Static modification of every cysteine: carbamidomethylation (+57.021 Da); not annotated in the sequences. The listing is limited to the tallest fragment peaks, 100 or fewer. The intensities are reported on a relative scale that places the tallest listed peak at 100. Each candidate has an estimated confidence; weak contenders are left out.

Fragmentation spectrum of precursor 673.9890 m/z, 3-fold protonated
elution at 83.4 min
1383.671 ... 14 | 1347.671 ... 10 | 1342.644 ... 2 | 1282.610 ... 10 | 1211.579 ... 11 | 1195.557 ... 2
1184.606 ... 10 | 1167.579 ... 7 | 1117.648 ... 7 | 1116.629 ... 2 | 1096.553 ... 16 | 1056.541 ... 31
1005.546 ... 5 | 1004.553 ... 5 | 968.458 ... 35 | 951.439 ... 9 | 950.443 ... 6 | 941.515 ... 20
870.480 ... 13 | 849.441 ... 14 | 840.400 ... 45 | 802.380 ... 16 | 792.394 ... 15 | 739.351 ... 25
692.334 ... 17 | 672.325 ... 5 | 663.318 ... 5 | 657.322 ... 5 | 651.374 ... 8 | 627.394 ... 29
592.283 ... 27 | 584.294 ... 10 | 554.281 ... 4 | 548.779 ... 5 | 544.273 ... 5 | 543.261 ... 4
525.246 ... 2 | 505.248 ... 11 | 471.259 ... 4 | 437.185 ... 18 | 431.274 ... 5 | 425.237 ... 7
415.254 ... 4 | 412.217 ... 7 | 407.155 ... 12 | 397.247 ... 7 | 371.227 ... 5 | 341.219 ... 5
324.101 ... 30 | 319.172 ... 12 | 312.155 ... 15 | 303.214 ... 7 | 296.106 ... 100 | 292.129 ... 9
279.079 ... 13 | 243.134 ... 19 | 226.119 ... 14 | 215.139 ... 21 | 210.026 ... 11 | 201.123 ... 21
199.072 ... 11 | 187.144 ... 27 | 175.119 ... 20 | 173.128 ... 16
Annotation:
173.128 → int(LS-28)
175.119 → y1
187.144 → int(IT-28)
201.123 → int(LS)
215.139 → int(IT)
296.106 → a2
319.172 → y3
324.101 → b2
415.254 → int(LSIT)
437.185 → b3
505.248 → y4
548.779 → y9^2
592.283 → y5
692.334 → y12^2
739.351 → y6
792.394 → y14^2
840.400 → y7
950.443 → y8-18
951.439 → y8-17
968.458 → y8
1096.553 → y9
1211.579 → y10
1282.610 → y11
1383.671 → y12
Candidate peptides:
1. CYLSITADKQTFSWSGR	secure
Modifications: only the fixed ones
Calculated mass: 2018.9520 Da
Precursor mass error: -3.4 ppm
Explained intensity: 58%
Bond coverage: 13 of 16
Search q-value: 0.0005
Observed mass: 2018.945 Da
Likely co-fragmented peptide: ESLLEVYQDAENPVQKR [z=3] - y2 303.214, y3 431.274, y5 627.394, y7 870.480, y8 941.515, y9 1056.541, y10 1184.606, y11 1347.671

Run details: Derived from Salmo salar. Protein cleavage by trypsin. The mass spectrometer was Q Exactive.